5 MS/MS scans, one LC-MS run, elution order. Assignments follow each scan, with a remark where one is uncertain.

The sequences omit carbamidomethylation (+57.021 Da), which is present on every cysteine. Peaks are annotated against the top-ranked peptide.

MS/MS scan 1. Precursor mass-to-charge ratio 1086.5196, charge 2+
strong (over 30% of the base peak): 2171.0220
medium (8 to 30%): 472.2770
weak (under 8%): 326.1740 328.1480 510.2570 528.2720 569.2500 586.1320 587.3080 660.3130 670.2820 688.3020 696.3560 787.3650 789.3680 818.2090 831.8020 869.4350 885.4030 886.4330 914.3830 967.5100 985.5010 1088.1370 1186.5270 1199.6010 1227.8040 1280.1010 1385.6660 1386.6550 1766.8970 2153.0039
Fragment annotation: y13 = 1385.6660, b7 = 787.3650, b8 +V = 886.4330
Top hit: REEEVSGVSDPQPQ[+0.9840]DAGSRK
Conf.: 15%
Could also be: REEEVSGVSDPQ[+0.9840]PQDAGSRK, 10%; REEEVSGVSDPQPQDAGSRK as its M+1 isotope, 10%
A deamidated peptide is hard to tell from a heavier isotope of the unmodified one.

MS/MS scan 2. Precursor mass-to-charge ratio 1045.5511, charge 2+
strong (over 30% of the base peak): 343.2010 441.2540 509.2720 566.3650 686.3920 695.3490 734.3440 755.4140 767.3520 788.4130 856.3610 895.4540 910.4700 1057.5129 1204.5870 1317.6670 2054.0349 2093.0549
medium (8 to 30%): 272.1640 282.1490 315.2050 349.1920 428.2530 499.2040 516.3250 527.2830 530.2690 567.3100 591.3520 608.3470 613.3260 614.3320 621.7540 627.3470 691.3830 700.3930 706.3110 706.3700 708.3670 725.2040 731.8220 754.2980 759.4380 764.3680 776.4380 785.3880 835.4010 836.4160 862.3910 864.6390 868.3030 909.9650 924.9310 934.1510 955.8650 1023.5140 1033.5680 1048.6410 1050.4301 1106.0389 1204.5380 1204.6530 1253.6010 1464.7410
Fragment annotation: y10 = 1057.5129, y11 +F = 1204.5870, y12 +I = 1317.6670, y13 +F = 1464.7410, y17 2+ = 909.9650, b3 +TVA = 272.1640, b4 +A = 343.2010, b6 +PS = 527.2830, b10 = 1033.5680, b6-H2O = 509.2720, b7-H2O = 608.3470, b8-H2O = 755.4140, a4 = 315.2050, int. PSVFIF = 691.3830, y17 2+ iso1 = 910.4700
Top hit: TVAAPSVFIFPPSDEQLKSG
Conf.: 90%
Could also be: none in contention

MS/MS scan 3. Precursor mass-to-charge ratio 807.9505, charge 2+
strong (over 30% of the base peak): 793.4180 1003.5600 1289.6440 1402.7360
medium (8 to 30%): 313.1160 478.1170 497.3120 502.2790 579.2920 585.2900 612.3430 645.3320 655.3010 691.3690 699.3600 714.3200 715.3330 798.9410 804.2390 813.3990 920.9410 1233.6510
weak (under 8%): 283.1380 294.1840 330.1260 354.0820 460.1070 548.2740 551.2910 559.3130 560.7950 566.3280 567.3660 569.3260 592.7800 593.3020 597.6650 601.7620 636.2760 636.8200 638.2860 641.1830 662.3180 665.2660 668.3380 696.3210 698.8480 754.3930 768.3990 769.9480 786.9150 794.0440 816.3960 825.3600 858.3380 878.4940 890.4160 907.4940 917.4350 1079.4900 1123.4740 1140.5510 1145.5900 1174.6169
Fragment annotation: y4 = 579.2920, y6 +TI = 793.4180, y8 +PI = 1003.5600, y8 2+ = 502.2790, y9 2+ +N = 559.3130, y10 +G = 1174.6169, y11 +N[+0.9840] = 1289.6440, y11 2+ = 645.3320, y12 +I = 1402.7360, b6 = 612.3430, y11-NH3 2+ = 636.8200, b7-H2O = 691.3690, precursor-H2O 2+ = 798.9410
Top hit: LVIN[+0.9840]GNPITIFQER
Conf.: 70%
Could also be: LVINGN[+0.9840]PITIFQER, 5%
Too few site-determining ions to place the modification firmly.

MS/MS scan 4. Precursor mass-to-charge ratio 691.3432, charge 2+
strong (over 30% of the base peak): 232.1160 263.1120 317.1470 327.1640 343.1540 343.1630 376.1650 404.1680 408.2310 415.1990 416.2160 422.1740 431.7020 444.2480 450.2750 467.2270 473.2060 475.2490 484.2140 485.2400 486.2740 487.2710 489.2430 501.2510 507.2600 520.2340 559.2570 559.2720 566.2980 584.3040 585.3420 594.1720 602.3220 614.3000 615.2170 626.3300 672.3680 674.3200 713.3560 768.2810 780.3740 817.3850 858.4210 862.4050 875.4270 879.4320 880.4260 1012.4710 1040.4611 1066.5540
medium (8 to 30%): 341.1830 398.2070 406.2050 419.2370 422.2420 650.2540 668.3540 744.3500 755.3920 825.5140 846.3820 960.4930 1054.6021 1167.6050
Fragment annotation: y4 = 507.2600, y6 +CL = 780.3740, y7 +V = 879.4320, b4 = 317.1470, b7 +SVV = 602.3220, b9 +CL = 875.4270, y3-H2O = 376.1650, y7-NH3 = 862.4050, b6-H2O = 485.2400, b7-H2O = 584.3040
Top hit: SGTASVVCLLNNF
Conf.: 70%
Could also be: none in contention

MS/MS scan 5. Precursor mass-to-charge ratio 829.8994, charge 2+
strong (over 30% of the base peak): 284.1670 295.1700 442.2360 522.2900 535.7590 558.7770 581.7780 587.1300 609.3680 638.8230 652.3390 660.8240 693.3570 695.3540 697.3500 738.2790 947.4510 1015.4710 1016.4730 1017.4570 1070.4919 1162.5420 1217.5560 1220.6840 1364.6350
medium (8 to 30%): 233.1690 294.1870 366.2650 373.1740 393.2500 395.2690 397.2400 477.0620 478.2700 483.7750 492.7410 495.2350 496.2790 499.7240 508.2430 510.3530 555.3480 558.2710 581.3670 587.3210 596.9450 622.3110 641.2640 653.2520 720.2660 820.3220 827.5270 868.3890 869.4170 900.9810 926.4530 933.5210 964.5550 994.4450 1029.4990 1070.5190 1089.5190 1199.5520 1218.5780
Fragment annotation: y2 +LY = 295.1700, y3 +F = 442.2360, b5 = 496.2790, b6 +L = 609.3680, b9 +DSD = 926.4530, b11 +GS = 1070.4919, b12 +F = 1217.5560, b13 +F = 1364.6350, b5-H2O = 478.2700, b12-H2O = 1199.5520, a6 = 581.3670
Top hit: TTPPVLDSDGSFFLY
Conf.: 80%
Could also be: none in contention

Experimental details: Digested with trypsin. Measured on Q Exactive.